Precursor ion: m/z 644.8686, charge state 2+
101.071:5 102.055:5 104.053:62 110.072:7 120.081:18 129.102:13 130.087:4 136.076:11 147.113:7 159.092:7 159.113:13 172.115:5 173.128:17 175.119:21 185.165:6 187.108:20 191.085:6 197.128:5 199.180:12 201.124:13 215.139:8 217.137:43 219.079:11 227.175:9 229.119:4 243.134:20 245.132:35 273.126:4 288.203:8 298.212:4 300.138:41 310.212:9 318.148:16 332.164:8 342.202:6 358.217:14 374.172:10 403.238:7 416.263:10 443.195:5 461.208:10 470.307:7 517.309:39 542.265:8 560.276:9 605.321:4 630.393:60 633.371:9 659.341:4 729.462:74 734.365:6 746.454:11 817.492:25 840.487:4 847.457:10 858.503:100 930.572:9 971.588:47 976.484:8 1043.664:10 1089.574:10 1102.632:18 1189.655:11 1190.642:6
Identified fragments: 175.12: y1 +R, 288.20: y2 +L, 416.26: y3 +Q, 517.31: y4 +T, 630.39: y5 +I, 729.46: y6 +V, 858.50: y7 +E, 971.59: y8 +L, 1102.63: y9 +M, 1189.66: y10 +S, 187.11: b2 +VS, 318.15: b3 +M, 560.28: b5 +LE, 659.34: b6 +V, 840.49: y7-H2O, 300.14: b3-H2O, 542.27: b5-H2O, 159.11: a2, 191.09: int. SM-CO, 197.13: int. IT-H2O, 201.12: int. EV-CO, 215.14: int. IT, 219.08: int. SM, 229.12: int. EV, 243.13: int. LE, 332.16: int. SML, 342.20: int. LEV, 374.17: int. MLE, 461.21: int. SMLE, 101.07: imm(Q), 102.06: imm(E), 104.05: imm(M)
Candidates: {"VSMLEVITQLR": "99%"}
Modified residues: none; Calculated monoisotopic mass: 1287.7221 Da; Precursor mass error: +0.5 ppm; Share of listed intensity explained: 66%; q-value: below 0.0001
Probable second peptide in the scan: MILIALYPVVR, charge 2, m/z 644.40; its peaks: 245.13: b2, 358.22: b3, 470.31: y4, 633.37: y5, 746.45: y6, 817.49: y7, 930.57: y8, 1043.66: y9

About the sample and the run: This sample is of Arabidopsis thaliana origin. Sample details: material: seedlings; time: 8 days growth, 6 h biotin labelling; medium: liquid medium; extract: streptavidin-purified biotinylated proteins, on-bead trypsin digest. Digested with trypsin. Source instrument: Q Exactive Plus.